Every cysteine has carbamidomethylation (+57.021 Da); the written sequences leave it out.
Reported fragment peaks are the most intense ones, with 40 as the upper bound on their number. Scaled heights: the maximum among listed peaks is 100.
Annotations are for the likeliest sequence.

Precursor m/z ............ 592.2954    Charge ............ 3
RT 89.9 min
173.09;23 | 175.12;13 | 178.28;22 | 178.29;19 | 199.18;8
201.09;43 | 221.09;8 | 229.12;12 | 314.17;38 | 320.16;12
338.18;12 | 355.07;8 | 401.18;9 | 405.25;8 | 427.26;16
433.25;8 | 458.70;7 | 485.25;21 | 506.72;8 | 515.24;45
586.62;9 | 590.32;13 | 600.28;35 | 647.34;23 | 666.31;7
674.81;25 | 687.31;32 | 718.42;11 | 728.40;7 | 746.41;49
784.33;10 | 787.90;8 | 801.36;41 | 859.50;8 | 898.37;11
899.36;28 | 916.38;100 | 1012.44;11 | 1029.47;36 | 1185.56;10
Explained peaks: y1 +R = 175.12, y2 +Y = 338.18, y3 +F = 485.25, y4 +D = 600.28, y5 +S = 687.31, y6 +N = 801.36, y6 2+ = 401.18, y7 +D = 916.38, y7 2+ = 458.70, y8 +I = 1029.47, y8 2+ = 515.24, y10 +GV = 1185.56, y11 2+ +Y = 674.81, y13 2+ +LL = 787.90, b2 +AE = 201.09, b3 +L = 314.17, b4 +L = 427.26, b5 +Y = 590.32, b6 +G = 647.34, b7 +V = 746.41, b8 +I = 859.50, y6-NH3 = 784.33, y7-H2O = 898.37, y7-NH3 = 899.36, y8-NH3 = 1012.44, y8-NH3 2+ = 506.72, y11-NH3 2+ = 666.31, b7-H2O = 728.40, a2 = 173.09, a7 = 718.42, precursor-NH3 3+ = 586.62, int YG = 221.09, int ID = 229.12, int YGV = 320.16, int LYGV = 433.25
Peptide matches:
1. AELLYGVIDNSDFYR - 99%
Modifications: none
Theoretical neutral mass: 1773.8574 Da
Mass error: +3.9 ppm
Share of listed intensity explained: 92%
Bonds covered: 13 of 14
Source protein: Phosphoserine aminotransferase (serC, Q8XEA7)
Species: Escherichia coli
Order taken from the database: A1-E2

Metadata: The sample under study is from Escherichia coli. Experimental condition: fraction: peptide SEC fraction 11. Digestion of the proteins employed trypsin. Spectra were recorded on Orbitrap Fusion Lumos using HCD fragmentation.